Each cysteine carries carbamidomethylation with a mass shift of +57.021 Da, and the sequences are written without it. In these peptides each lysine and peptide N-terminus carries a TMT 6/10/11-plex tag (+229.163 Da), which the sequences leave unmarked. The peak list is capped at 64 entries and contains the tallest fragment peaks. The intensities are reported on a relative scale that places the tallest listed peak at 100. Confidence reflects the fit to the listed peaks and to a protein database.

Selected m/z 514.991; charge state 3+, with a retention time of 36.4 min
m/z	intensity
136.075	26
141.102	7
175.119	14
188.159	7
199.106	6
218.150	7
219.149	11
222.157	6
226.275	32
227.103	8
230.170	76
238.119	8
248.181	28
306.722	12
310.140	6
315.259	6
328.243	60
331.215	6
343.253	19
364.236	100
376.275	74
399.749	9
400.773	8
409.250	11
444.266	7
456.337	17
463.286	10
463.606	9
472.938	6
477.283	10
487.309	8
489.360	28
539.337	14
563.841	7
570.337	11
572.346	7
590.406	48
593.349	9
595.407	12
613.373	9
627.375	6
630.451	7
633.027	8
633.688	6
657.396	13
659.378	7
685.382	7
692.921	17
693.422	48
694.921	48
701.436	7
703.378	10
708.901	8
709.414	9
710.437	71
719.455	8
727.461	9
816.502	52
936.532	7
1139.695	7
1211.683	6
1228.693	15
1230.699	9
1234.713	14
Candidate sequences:
- LIRDPETIK (prob. 0.99)
PTMs: only the fixed ones
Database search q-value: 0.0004
Protein: Serine-protein kinase ATM (ATM, Q13315)
Location: 33-41
Measured neutral mass: 1541.951 Da
Residues whose order the peaks leave open: none
Peak labels: 364.236 = b(4)^2; 230.170 = tag ion; 376.275 = y(1); 710.437 = b(4)-NH3; 816.502 = y(5); 590.406 = y(3); 489.360 = y(2); 343.253 = b(1); 456.337 = b(2); 306.722 = b(3)^2; 595.407 = b(3)-NH3; 477.283 = b(6)^2; 399.749 = y(5)-H2O^2; 727.461 = b(4); 719.455 = y(4); 227.103 = internal-PE; 936.532 = b(6)-NH3; 701.436 = y(4)-H2O; 315.259 = a(1); 199.106 = internal-PE-CO

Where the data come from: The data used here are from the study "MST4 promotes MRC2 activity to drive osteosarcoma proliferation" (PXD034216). The sample material stems from Homo sapiens. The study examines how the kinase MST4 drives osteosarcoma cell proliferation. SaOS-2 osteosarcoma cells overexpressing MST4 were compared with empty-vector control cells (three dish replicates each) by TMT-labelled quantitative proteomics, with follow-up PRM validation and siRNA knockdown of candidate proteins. Sample details: strain: SaOS-2; material: osteosarcoma cells; tmt mix: MST4 overexpression and empty vector control, three replicates each. Peptides were produced with trypsin as the protease. How were the spectra acquired? On Orbitrap Fusion, using HCD.